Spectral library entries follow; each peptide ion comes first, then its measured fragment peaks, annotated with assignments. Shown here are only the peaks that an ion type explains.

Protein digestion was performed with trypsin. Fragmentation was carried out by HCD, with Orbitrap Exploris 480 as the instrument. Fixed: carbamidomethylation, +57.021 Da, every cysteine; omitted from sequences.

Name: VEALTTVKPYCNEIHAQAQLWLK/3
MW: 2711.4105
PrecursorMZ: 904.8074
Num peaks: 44
129.102 697 y1-H2O
130.086 256 y1-NH3
147.113 399 y1
159.091 568 immonium W
201.123 425 a2
228.170 97 VK internal
229.118 861 b2
260.196 307 y2
286.176 75 ALT internal
300.155 999 b3
385.244 114 a4
413.238 142 b4
446.275 276 y3
496.276 80 b5-H2O
514.285 77 b5
547.808 218 y9++
559.359 120 y4
597.323 163 b6-H2O
664.239 111 PYCNE internal
696.392 118 b7-H2O
758.455 127 y6
878.437 93 b15++
878.939 113 b15++ iso1
886.512 170 y7
927.457 80 y15-NH3++
927.958 132 y15-NH3++ iso1
935.965 414 y15++
936.467 671 y15++ iso1
957.551 358 y8
1000.013 211 y16++
1000.514 433 y16++ iso1
1013.505 76 b18++
1014.005 110 b18++ iso1
1077.535 149 b19++
1078.037 371 b19++ iso1
1094.611 354 y9
1134.077 129 b20++
1134.578 232 b20++ iso1
1150.594 102 y19++
1207.688 88 y10
1618.818 87 b14
1619.815 105 b14 iso1
1870.928 138 y15
1871.928 265 y15 iso1
Probability: 99%